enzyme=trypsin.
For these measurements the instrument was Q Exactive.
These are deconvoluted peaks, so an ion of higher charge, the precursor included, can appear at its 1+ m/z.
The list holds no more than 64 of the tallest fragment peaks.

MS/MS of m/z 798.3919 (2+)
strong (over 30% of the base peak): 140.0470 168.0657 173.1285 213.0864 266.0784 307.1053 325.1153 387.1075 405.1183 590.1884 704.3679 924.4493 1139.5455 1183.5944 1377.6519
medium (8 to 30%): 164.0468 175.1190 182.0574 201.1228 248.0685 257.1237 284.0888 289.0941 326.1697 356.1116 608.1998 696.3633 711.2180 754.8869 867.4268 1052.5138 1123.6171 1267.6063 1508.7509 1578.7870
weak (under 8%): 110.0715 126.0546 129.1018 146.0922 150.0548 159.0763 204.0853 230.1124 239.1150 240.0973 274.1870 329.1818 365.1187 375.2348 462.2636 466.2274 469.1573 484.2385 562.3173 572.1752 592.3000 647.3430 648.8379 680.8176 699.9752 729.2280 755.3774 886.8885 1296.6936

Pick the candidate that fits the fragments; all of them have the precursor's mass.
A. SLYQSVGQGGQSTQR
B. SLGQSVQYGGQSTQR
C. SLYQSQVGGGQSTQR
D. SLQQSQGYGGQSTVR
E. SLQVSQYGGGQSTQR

D, peptide SLQQSQGYGGQSTVR. The number of matched b and y ions is 4 for A, 4 for B, 4 for C, 15 for D and 6 for E.

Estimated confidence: 0.99
Fragment ions:
ion	m/z
y_1+	175.1190
y_2+	274.1870
y_3+	375.2348
y_4+	462.2636
y_6+	647.3430
y_7+	704.3679
y_8+	867.4268
y_9+	924.4493
y_10+	1052.5138
y_11+	1139.5455
y_12+	1267.6063
y_14+	1508.7509
y_14++	754.8869
b_2+	201.1228
b_3+	329.1818
y_13-H2O+	1377.6519
a_2+	173.1285